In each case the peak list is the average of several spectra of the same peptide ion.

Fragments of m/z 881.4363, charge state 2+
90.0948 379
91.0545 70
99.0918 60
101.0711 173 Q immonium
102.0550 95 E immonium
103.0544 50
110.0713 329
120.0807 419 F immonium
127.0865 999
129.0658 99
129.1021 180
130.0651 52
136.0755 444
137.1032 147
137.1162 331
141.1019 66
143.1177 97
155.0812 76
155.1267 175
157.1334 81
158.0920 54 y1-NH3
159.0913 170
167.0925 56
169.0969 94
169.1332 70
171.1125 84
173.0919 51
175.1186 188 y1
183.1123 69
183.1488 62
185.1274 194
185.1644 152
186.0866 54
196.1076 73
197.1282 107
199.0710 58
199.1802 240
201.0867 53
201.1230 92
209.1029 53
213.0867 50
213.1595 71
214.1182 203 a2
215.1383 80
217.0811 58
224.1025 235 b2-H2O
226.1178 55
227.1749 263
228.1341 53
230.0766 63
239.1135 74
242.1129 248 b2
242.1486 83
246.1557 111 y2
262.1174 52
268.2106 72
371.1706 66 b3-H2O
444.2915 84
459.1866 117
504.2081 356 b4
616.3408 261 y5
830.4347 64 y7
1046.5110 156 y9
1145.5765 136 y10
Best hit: PS[Carbamidomethyl]FDIVSEVDLQEAR
Match probability: 0.99
Runners-up: n/a
Formula: C76H120N20O28
From protein: Nucleotide-binding protein YajQ (yajQ, P0A8E7)
Taxon: Escherichia coli

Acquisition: Sample from Escherichia coli. MS2 fragmentation method: HCD.